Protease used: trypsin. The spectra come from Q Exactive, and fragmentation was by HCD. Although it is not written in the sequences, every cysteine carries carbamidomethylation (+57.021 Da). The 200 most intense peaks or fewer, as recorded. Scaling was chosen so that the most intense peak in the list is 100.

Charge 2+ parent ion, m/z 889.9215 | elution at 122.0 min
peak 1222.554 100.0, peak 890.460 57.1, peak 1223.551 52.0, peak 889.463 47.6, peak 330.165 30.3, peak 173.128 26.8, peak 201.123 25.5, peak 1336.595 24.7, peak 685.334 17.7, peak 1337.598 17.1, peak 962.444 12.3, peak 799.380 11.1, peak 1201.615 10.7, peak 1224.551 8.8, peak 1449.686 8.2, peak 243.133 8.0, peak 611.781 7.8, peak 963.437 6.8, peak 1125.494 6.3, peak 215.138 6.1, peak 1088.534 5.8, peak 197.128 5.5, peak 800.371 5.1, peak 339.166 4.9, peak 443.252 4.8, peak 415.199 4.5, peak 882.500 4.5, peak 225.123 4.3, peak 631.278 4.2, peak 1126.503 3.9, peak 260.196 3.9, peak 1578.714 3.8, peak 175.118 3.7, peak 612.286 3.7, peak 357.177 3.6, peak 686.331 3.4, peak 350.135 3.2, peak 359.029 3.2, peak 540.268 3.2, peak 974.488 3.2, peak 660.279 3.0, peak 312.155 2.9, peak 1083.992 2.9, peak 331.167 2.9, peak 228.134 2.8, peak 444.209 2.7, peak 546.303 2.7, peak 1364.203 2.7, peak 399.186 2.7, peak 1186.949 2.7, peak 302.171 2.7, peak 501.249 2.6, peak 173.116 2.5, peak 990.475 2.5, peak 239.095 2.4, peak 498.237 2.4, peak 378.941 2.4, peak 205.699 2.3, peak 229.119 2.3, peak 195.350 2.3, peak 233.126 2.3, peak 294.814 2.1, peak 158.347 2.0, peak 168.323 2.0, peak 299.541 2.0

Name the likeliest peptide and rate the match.
* SIELNPYYNPSYYR (99%)

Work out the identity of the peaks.
y9 1222.554; y9 M+1 1223.551; b3 330.165; a2 173.128; b2 201.123; y10 1336.595; y5 685.334; y10 M+1 1337.598; y7 962.444; y6 799.380; y9 M+2 1224.551; y11 1449.686; int. IE 243.133; y9 2+ 611.781; y8 1125.494; int. IE-CO 215.138; b7-NH3 800.371; int. ELN-H2O 339.166; b4 443.252; int. IE-H2O 225.123; y8 M+1 1126.503; y12 1578.714; y1 175.118; y9 2+ M+1 612.286; int. ELN 357.177; y5 M+1 686.331; b5-NH3 540.268; y10-NH3 2+ 660.279; b3-H2O 312.155; b3 M+1 331.167; int. LN 228.134; a3 302.171; y3 501.249

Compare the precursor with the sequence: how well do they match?
Expected m/z 889.9229; deviation -1.5 ppm.

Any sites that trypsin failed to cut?
Zero missed sites.

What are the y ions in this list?
y1, y3, y5, y6, y7, y8, y9, y10, y11 and y12.